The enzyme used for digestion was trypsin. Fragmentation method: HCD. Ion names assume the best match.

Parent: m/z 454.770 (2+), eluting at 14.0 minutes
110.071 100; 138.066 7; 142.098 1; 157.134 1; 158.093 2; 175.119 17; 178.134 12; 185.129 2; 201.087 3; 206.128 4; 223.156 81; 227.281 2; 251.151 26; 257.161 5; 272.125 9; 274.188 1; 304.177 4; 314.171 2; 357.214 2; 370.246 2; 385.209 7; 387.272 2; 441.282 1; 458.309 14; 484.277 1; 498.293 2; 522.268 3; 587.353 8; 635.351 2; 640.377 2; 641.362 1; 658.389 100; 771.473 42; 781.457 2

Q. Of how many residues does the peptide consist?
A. 8 residues.

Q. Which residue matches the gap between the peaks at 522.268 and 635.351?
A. The difference is 113.083, which corresponds to leucine or isoleucine (L/I), residue mass 113.084.

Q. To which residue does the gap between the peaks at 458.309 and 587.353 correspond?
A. Difference 129.044, in line with glutamate (E) (residue mass 129.043).

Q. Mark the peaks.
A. {"175.12": "y1 +R", "274.19": "y2 +V", "387.27": "y3 +L", "458.31": "y4 +A", "587.35": "y5 +E", "658.39": "y6 +A", "771.47": "y7 +I", "251.15": "b2 +HI", "522.27": "b5 +AEA", "635.35": "b6 +L", "158.09": "y1-17", "257.16": "y2-17", "370.25": "y3-17", "441.28": "y4-17", "640.38": "y6-18", "641.36": "y6-17", "304.18": "b3-18", "223.16": "a2", "157.13": "int IA-28", "185.13": "int IA", "201.09": "int AE", "272.13": "int AEA", "314.17": "int IAE", "385.21": "int IAEA", "110.07": "immonium H"}

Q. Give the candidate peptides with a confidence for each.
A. HIAEALVR
Posterior probability: 0.99
Next best: none close

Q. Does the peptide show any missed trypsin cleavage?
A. No missed sites.